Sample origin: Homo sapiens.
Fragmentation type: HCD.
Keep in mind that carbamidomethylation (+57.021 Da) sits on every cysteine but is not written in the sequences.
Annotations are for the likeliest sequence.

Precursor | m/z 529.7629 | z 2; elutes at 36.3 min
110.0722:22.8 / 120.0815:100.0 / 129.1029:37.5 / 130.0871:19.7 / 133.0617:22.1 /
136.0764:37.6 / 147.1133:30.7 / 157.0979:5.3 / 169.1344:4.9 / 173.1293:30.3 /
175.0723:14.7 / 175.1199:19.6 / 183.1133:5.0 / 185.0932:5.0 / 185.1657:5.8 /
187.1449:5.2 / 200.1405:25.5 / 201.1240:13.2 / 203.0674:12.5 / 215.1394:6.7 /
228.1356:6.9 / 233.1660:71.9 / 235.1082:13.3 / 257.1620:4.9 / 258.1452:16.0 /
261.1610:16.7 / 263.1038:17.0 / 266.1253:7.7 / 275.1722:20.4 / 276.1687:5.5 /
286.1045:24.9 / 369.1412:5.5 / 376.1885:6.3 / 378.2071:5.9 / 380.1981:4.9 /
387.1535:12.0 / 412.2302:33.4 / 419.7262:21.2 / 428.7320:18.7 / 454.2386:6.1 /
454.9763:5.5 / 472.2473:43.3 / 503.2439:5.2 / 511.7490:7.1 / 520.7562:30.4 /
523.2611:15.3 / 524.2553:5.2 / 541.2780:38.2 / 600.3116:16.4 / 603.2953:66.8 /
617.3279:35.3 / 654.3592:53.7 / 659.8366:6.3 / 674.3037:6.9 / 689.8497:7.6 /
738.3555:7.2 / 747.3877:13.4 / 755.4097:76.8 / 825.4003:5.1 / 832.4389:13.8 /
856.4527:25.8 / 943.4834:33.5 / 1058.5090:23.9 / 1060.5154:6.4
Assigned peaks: y1+ +K = 147.1133; y2+ +Q = 275.1722; y3+ +H = 412.2302; y4+ +E = 541.2780; y5+ +L = 654.3592; y6+ +T = 755.4097; y6++ = 378.2071; y7+ +T = 856.4527; y7++ = 428.7320; y8+ +S = 943.4834; y8++ = 472.2473; b2+ +DS = 203.0674; y1-H2O+ = 129.1029; y1-NH3+ = 130.0871; y2-H2O+ = 257.1620; y2-NH3+ = 258.1452; y4-H2O+ = 523.2611; y4-NH3+ = 524.2553; y7-H2O++ = 419.7262; b3-H2O+ = 286.1045; b4-H2O+ = 387.1535; a2+ = 175.0723; parent-H2O++ = 520.7562; parent+ = 1058.5090; int TL-CO = 187.1449; int TL = 215.1394; int HQ = 266.1253; H immonium = 110.0722
Sequence: DSTTLEHQK (99%)
Molecular formula: C43H71N13O18 | Calculated monoisotopic mass: 1057.5040 Da | Precursor mass error: +6.8 ppm | Intensity explained: 51% | From protein: Eukaryotic translation initiation factor 3 subunit I (EIF3I, Q13347) | Residues: 216-224 | Precursor neutral mass: 1057.511 Da